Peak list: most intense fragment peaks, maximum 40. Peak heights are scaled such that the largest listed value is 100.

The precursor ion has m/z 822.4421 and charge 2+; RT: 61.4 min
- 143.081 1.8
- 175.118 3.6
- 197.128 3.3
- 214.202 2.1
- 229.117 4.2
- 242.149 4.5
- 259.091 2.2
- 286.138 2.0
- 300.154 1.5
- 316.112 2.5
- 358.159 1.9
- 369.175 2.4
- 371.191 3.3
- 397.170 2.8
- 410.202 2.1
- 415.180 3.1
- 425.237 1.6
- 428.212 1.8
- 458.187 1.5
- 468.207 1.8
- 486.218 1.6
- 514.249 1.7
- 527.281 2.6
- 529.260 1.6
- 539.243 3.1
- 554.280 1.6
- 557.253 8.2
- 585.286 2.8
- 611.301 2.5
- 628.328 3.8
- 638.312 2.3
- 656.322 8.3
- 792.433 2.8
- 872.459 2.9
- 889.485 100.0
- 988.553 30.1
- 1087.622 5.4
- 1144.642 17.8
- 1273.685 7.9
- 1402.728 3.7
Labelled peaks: 143.081 -> b2 | 175.118 -> y1 | 197.128 -> int. VP | 229.117 -> int. VE | 242.149 -> b3 | 259.091 -> int. EE | 286.138 -> int. EGV | 300.154 -> int. AVE | 316.112 -> int. EEG | 358.159 -> int. VEE | 371.191 -> b4 | 415.180 -> int. VEEG | 529.260 -> a6 | 539.243 -> b6-H2O | 557.253 -> b6 | 628.328 -> a7 | 638.312 -> b7-H2O | 656.322 -> b7 | 792.433 -> y8 | 872.459 -> y9-NH3 | 889.485 -> y9 | 988.553 -> y10 | 1087.622 -> y11 | 1144.642 -> y12 | 1273.685 -> y13 | 1402.728 -> y14
Putative peptide: AAVEEGVVPGGGVAYLR
Confidence: 99%
Next best: none found
Modified residues: none
Elemental formula: C73H118N20O23
Error: +1.1 ppm
Matched intensity: 89%
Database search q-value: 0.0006
Observed mass: 1642.870 Da
Order not fixed by the main ion series: G10-L16

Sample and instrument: For digestion, trypsin was used. The spectra were recorded on Q Exactive.